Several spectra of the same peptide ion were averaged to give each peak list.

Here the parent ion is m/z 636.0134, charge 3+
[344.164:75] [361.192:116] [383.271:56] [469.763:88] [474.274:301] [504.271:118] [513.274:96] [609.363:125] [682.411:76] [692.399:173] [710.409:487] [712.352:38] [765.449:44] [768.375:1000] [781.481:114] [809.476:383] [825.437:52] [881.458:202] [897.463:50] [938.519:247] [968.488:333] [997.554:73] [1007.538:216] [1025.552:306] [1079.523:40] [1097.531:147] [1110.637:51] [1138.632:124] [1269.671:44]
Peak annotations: 344.164 [y2-NH3+] | 361.192 [y2+] | 383.271 [b3+] | 469.763 [b8++] | 474.274 [y3+] | 504.271 [b9-H2O++] | 513.274 [b9++] | 609.363 [b5+] | 682.411 [a6+] | 692.399 [b6-H2O+] | 710.409 [b6+] | 768.375 [y5+] | 781.481 [a7+] | 809.476 [b7+] | 881.458 [y6+] | 938.519 [b8+] | 968.488 [y7+] | 997.554 [a9+] | 1007.538 [b9-H2O+] | 1025.552 [b9+] | 1079.523 [y8-H2O+] | 1097.531 [y8+] | 1110.637 [a10+] | 1138.632 [b10+] | 1269.671 [b11+]
Top hit: ILRPETVESLMYLWR
Probability correct: 99%
Modifications: none; Molecular formula: C88H140N22O23S; Matched intensity: 96%

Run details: Source species: Zea mays. Precursor fragmentation: CID.